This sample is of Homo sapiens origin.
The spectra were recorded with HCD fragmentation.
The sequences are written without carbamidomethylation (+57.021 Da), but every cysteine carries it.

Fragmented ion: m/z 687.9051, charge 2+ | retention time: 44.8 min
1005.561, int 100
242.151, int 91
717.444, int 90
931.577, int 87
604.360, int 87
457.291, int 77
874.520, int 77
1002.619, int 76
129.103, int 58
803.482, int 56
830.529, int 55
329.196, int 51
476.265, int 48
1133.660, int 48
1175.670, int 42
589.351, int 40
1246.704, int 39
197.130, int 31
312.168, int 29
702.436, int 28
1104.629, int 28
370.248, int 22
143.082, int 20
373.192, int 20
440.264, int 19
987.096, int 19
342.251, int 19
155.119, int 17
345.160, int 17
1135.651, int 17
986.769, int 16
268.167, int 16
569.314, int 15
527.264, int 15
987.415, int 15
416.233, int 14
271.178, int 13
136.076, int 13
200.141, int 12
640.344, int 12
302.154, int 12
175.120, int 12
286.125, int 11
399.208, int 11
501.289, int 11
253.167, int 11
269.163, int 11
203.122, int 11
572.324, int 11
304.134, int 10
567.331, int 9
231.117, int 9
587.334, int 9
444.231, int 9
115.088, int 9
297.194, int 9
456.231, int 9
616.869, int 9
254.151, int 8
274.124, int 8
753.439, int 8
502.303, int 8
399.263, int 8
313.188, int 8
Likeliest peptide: KAAVMATLLFPGR, probability 99%
Modifications: none | Elemental formula: C63H107N17O15S | Theoretical neutral mass: 1373.7853 Da | Explained intensity: 45% | Bonds covered: 11 of 12 | Measured neutral mass: 1373.796 Da | Residues whose order the peaks leave open: P11-G12
Fragment matches: 175.12 is y1 | 329.20 is y3 | 476.27 is y4 | 589.35 is y5 | 702.44 is y6 | 803.48 is y7 | 874.52 is y8 | 1005.56 is y9 | 1104.63 is y10 | 1175.67 is y11 | 1246.70 is y12 | 200.14 is b2 | 271.18 is b3 | 370.25 is b4 | 501.29 is b5 | 572.32 is b6 | 312.17 is y3-NH3 | 253.17 is b3-H2O | 254.15 is b3-NH3 | 342.25 is a4 | 242.15 is internal AAV | 286.13 is internal MAT-H2O | 302.15 is internal AVM | 304.13 is internal MAT | 373.19 is internal AAVM | 399.26 is internal ATLL